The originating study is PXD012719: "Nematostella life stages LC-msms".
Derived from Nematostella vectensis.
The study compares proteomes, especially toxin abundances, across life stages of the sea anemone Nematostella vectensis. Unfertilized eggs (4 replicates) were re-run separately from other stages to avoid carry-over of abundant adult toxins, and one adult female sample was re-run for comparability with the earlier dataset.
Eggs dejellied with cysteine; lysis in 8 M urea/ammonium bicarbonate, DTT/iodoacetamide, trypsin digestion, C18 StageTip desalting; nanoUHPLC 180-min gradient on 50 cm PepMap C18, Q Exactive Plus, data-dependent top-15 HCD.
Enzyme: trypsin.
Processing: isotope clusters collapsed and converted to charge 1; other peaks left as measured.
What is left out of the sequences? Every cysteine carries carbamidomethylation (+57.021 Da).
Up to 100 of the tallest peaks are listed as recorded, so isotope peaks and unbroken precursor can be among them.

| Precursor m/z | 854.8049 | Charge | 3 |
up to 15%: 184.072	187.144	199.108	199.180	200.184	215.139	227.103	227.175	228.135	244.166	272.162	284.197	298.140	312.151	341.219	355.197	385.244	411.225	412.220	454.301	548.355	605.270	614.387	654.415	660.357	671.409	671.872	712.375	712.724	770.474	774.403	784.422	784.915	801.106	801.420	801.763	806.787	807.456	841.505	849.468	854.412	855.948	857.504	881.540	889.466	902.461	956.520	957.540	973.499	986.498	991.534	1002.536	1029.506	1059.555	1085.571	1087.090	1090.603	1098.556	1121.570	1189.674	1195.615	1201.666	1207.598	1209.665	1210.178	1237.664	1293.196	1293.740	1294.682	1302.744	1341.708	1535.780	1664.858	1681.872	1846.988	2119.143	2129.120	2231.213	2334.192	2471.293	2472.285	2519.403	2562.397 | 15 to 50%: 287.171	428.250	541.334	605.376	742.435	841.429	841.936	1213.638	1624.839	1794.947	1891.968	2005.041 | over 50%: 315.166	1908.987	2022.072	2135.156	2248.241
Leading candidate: (carb)-TGILLLNLGGPEKQEDVHGFLLR
How sure: fairly high, 90%
PTMs: carbamylation on the N-terminus; Monoisotopic mass: 2561.3966 Da; Order not fixed by the main ion series: G2-I3, P11-K13, F20-R23
Fragment ions:
- y_4, 548.355
- y_5, 605.376
- y_6, 742.435
- y_7, 841.505
- y_8, 956.520
- y_9, 1085.571
- y_10, 1213.638
- y_13(2+), 784.422
- y_14, 1624.839
- y_15, 1681.872
- y_15(2+), 841.429
- y_16, 1794.947
- y_17, 1908.987
- y_18, 2022.072
- y_19, 2135.156
- y_20, 2248.241
- y_22(2+), 1209.665
- y_22(3+), 806.787
- b_3, 315.166
- b_4, 428.250
- b_5, 541.334
- b_6, 654.415
- b_8, 881.540
- y_10-H2O, 1195.615
- y_16-NH3(2+), 889.466
- y_17-NH3, 1891.968
- y_18-NH3, 2005.041
- y_18-H2O(2+), 1002.536
- y_20-NH3, 2231.213
- b_2-H2O, 184.072
- a_3, 287.171
- p, 2562.397
- int(PE-CO), 199.108
- int(IL-CO), 199.180
- int(PE), 227.103
- int(IL), 227.175
- int(LN), 228.135
- int(GIL), 284.197
- int(LLN), 341.219
- int(PEK), 355.197
- int(GPEK), 412.220
- int(LLLN), 454.301
- int(IL-CO)+i, 200.184
- y_15(2+)+i, 841.936